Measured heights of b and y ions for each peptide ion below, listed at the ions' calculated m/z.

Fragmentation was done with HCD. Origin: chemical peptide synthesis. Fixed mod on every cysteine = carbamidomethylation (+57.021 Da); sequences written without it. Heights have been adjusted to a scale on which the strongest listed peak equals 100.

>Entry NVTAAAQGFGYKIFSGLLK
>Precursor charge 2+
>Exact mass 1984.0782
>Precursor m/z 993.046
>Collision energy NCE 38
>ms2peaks
147.113;29 (y_1)
214.119;100 (b_2)
260.197;33 (y_2)
315.166;50 (b_3)
373.281;3 (y_3)
386.203;22 (b_4)
430.302;19 (y_4)
457.241;33 (b_5)
517.334;28 (y_5)
528.278;14 (b_6)
656.336;1 (b_7)
664.403;44 (y_6)
713.358;4 (b_8)
729.411;2 (y_13^2+)
764.930;3 (y_14^2+)
777.487;28 (y_7)
800.448;5 (y_15^2+)
905.582;26 (y_8)
1068.645;7 (y_9)
1125.667;29 (y_10)
1272.735;11 (y_11)
1329.757;37 (y_12)
1457.815;7 (y_13)
1528.852;13 (y_14)
1599.889;8 (y_15)
1670.927;2 (y_16)

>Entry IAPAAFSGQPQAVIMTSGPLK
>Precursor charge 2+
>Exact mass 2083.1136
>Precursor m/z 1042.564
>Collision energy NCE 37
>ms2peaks
147.113;10 (y_1)
185.128;14 (b_2)
260.197;5 (y_2)
282.181;15 (b_3)
353.218;16 (b_4)
357.250;31 (y_3)
414.271;42 (y_4)
424.255;13 (b_5)
501.303;53 (y_5)
571.324;5 (b_6)
602.351;60 (y_6)
621.350;4 (y_12^2+)
715.377;7 (b_8)
733.391;69 (y_7)
843.436;2 (b_9)
846.475;55 (y_8)
945.544;19 (y_9)
1016.581;24 (y_10)
1144.639;6 (y_11)
1241.692;100 (y_12)
1351.737;2 (b_14)
1369.751;2 (y_13)
1426.772;14 (y_14)
1513.804;14 (y_15)
1660.873;5 (y_16)

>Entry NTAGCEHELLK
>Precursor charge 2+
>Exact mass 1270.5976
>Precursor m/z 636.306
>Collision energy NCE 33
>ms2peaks
147.113;50 (y_1)
216.098;100 (b_2)
260.197;26 (y_2)
287.135;14 (b_3)
344.156;6 (b_4)
373.281;15 (y_3)
464.731;8 (y_7^2+)
493.242;28 (y_8^2+)
502.324;16 (y_4)
504.187;1 (b_5)
528.761;66 (y_9^2+)
579.285;40 (y_10^2+)
639.382;26 (y_5)
768.425;17 (y_6)
770.289;5 (b_7)
899.331;12 (b_8)
928.456;19 (y_7)
985.477;100 (y_8)
1012.415;16 (b_9)
1056.514;87 (y_9)
1125.499;10 (b_10)
1157.562;3 (y_10)

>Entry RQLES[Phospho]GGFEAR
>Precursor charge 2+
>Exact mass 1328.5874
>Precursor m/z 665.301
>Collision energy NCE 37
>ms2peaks
175.119;73 (y_1)
246.156;100 (y_2)
285.167;12 (b_2)
527.294;10 (b_4)
636.310;21 (y_6)

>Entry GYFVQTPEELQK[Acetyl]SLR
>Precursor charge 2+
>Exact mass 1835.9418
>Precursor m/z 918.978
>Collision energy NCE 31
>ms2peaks
175.119;3 (y_1)
221.092;13 (b_2)
368.160;36 (b_3)
375.235;4 (y_3)
467.229;7 (b_4)
545.341;2 (y_4)
571.314;2 (y_9^2+)
673.399;3 (y_5)
786.483;6 (y_6)
915.526;6 (y_7)
1044.568;3 (y_8)
1141.621;100 (y_9)
1242.669;40 (y_10)
1370.727;23 (y_11)

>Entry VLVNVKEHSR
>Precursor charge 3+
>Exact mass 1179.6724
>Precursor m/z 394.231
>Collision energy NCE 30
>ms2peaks
175.119;8 (y_1)
213.160;31 (b_2)
262.151;8 (y_2)
328.677;19 (y_5^2+)
378.212;23 (y_6^2+)
399.210;23 (y_3)
435.233;63 (y_7^2+)
484.767;100 (y_8^2+)
528.253;46 (y_4)
541.309;58 (y_9^2+)
656.347;54 (y_5)
755.416;29 (y_6)
869.459;30 (y_7)

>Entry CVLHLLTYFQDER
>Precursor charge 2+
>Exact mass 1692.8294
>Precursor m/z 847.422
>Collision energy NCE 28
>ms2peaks
175.119;11 (y_1)
260.106;34 (b_2)
304.162;63 (y_2)
373.190;18 (b_3)
419.188;3 (y_3)
510.249;49 (b_4)
547.247;5 (y_4)
623.333;57 (b_5)
661.330;71 (y_10^2+)
694.315;16 (y_5)
717.872;34 (y_11^2+)
736.417;33 (b_6)
767.407;3 (y_12^2+)
837.465;13 (b_7)
857.379;29 (y_6)
958.427;60 (y_7)
1000.528;5 (b_8)
1071.510;100 (y_8)
1147.597;6 (b_9)
1184.595;68 (y_9)
1321.654;35 (y_10)
1390.682;22 (b_11)
1434.738;11 (y_11)
1519.725;2 (b_12)

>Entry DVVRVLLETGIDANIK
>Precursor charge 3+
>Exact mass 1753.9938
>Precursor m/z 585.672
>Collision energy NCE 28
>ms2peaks
147.113;8 (y_1)
215.103;18 (b_2)
260.197;8 (y_2)
285.174;7 (b_5^2+)
314.171;2 (b_3)
337.198;9 (y_6^2+)
341.716;17 (b_6^2+)
365.708;4 (y_7^2+)
374.240;7 (y_3)
398.258;15 (b_7^2+)
416.232;37 (y_8^2+)
445.277;20 (y_4)
470.272;8 (b_4)
480.753;1 (y_9^2+)
513.303;11 (b_9^2+)
537.295;3 (y_10^2+)
541.814;3 (b_10^2+)
560.304;100 (y_5)
569.341;29 (b_5)
673.388;42 (y_6)
682.425;75 (b_6)
721.422;8 (y_13^2+)
730.409;94 (y_7)
770.956;39 (y_14^2+)
795.509;63 (b_7)
831.457;59 (y_8)
924.551;62 (b_8)
960.500;20 (y_9)
1025.599;7 (b_9)
1073.584;6 (y_10)
1082.620;21 (b_10)

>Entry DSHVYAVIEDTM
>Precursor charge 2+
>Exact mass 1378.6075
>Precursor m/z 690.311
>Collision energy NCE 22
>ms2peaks
150.058;36 (y_1)
251.106;64 (y_2)
340.125;5 (b_3)
366.133;20 (y_3)
386.685;2 (b_7^2+)
439.194;16 (b_4)
443.227;15 (b_8^2+)
495.176;25 (y_4)
507.748;18 (b_9^2+)
565.262;34 (b_10^2+)
602.257;13 (b_5)
608.260;26 (y_5)
615.786;100 (b_11^2+)
673.294;29 (b_6)
707.328;4 (y_6)
772.362;94 (b_7)
778.365;2 (y_7)
885.446;67 (b_8)
1014.489;37 (b_9)
1129.516;42 (b_10)
1230.564;15 (b_11)

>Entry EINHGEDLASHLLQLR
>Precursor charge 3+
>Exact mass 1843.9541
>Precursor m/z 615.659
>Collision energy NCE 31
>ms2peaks
175.119;33 (y_1)
243.134;78 (b_2)
288.203;13 (y_2)
357.177;4 (b_3)
390.248;46 (y_6^2+)
416.262;26 (y_3)
433.764;27 (y_7^2+)
454.709;2 (b_8^2+)
494.236;7 (b_4)
525.825;35 (y_9^2+)
529.346;100 (y_4)
551.257;3 (b_5)
583.338;9 (y_10^2+)
602.273;18 (b_11^2+)
642.430;99 (y_5)
647.859;6 (y_11^2+)
658.815;8 (b_12^2+)
676.370;54 (y_12^2+)
680.300;3 (b_6)
715.357;5 (b_13^2+)
744.900;33 (y_13^2+)
779.489;27 (y_6)
795.327;22 (b_7)
801.921;22 (y_14^2+)
858.463;3 (y_15^2+)
866.521;28 (y_7)
908.411;13 (b_8)
937.558;12 (y_8)
979.448;12 (b_9)
1066.480;13 (b_10)
1351.733;5 (y_12)

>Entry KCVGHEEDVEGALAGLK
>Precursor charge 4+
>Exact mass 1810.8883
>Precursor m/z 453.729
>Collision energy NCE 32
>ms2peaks
147.113;33 (y_1)
194.631;2 (y_4^2+)
251.173;8 (y_5^2+)
260.197;10 (y_2)
289.133;2 (b_2)
291.644;2 (b_5^2+)
317.218;36 (y_3)
356.166;6 (b_6^2+)
388.201;3 (b_3)
388.255;80 (y_4)
420.687;11 (b_7^2+)
445.223;2 (b_4)
478.201;100 (b_8^2+)
501.340;41 (y_5)
527.735;33 (b_9^2+)
572.377;6 (y_6)
582.282;7 (b_5)
592.256;9 (b_10^2+)
620.767;32 (b_11^2+)
629.398;31 (y_7)
656.285;12 (b_12^2+)
711.324;3 (b_6)
758.441;2 (y_8)
840.367;3 (b_7)
955.394;10 (b_8)
1054.462;2 (b_9)

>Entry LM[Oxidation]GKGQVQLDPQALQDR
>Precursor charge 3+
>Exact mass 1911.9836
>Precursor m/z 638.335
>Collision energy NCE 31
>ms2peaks
175.119;7 (y_1)
261.127;4 (b_2)
290.146;2 (y_2)
316.165;1 (b_6^2+)
365.699;3 (b_7^2+)
414.222;47 (y_7^2+)
418.204;5 (y_3)
429.729;10 (b_8^2+)
471.736;2 (y_8^2+)
486.271;2 (b_9^2+)
503.265;2 (b_5)
531.289;11 (y_4)
543.784;6 (b_10^2+)
602.326;24 (y_5)
631.323;7 (b_6)
691.858;1 (b_13^2+)
730.392;21 (b_7)
826.939;4 (y_15^2+)
827.437;100 (y_7)
858.450;7 (b_8)
900.457;2 (y_16^2+)
942.464;18 (y_8)
971.534;2 (b_9)
1055.548;11 (y_9)
1086.561;9 (b_10)
1183.614;2 (b_11)

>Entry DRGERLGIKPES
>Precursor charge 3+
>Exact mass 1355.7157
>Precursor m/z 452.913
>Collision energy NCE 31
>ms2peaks
106.050;10 (y_1)
272.135;2 (b_2)
307.654;12 (b_5^2+)
332.145;20 (y_3)
392.707;5 (b_7^2+)
449.249;62 (b_8^2+)
458.199;3 (b_4)
460.240;2 (y_4)
513.296;100 (b_9^2+)
543.301;9 (y_10^2+)
561.823;2 (b_10^2+)
573.324;1 (y_5)
626.344;17 (b_11^2+)
630.346;5 (y_6)
743.430;2 (y_7)

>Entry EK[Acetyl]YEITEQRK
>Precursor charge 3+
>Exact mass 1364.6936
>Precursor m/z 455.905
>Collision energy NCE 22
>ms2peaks
216.140;1 (y_3^2+)
300.155;3 (b_2)
331.185;8 (y_5^2+)
387.727;11 (y_6^2+)
431.272;2 (y_3)
452.248;22 (y_7^2+)
533.780;100 (y_8^2+)
560.315;3 (y_4)
592.261;1 (b_4)
618.833;3 (y_9^2+)
661.363;5 (y_5)
774.447;2 (y_6)